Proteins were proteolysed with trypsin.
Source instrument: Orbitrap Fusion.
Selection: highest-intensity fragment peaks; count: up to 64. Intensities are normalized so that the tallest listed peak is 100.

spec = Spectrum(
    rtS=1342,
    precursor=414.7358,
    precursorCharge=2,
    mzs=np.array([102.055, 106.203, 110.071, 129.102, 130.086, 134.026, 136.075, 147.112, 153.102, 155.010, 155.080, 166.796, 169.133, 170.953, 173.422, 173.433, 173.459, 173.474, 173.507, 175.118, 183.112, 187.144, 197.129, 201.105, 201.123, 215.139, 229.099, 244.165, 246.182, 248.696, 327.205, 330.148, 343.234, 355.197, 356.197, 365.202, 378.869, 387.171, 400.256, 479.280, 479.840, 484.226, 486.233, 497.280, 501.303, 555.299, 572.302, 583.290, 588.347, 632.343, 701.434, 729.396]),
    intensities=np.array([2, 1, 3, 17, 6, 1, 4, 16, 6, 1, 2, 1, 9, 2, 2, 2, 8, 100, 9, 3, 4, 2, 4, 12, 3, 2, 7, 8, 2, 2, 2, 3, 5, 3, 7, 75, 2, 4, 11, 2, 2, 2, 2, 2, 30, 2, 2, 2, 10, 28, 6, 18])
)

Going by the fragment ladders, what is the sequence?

The neutral mass of the precursor (m/z 414.7358, 2+) is 827.457 Da.

y ions in order from the C-terminus, measured from water plus a proton (19.018):
y1 147.112: +128.094 = K
y2 246.182: +99.070 = V
y3 343.234: +97.052 = P
y4 400.256: +57.022 = G
y5 501.303: +101.047 = T
y6 632.343: +131.040 = M
y7 729.396: +97.053 = P
Subtracting the last y ion from MH+: 99.07 = V

b ladder, read from the N-terminal end, beginning with a proton (1.007):
b2 197.129: +196.122 = possibly P + V
b? 486.233: +289.104 = possibly C(+58.01) + K
b? 583.290: +97.057 = P
MH+ less water exceeds the last b ion by 227.16, corresponding to possibly K + V

Assigned peptide VPMTGPVK, theoretical mass 827.458 Da.

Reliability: 98%
Peaks accounted for: 129.10 y1-H2O | 130.09 y1-NH3 | 147.11 y1 | 155.08 int. GP | 169.13 a2 | 197.13 b2 | 201.11 int. PM-CO | 229.10 int. PM | 246.18 y2 | 330.15 int. PMT | 343.23 y3 | 355.20 int. TGPV | 356.20 y7-H2O 2+ | 365.20 y7 2+ | 387.17 int. PMTG | 400.26 y4 | 486.23 b5 | 501.30 y5 | 555.30 a6 | 583.29 b6 | 632.34 y6 | 729.40 y7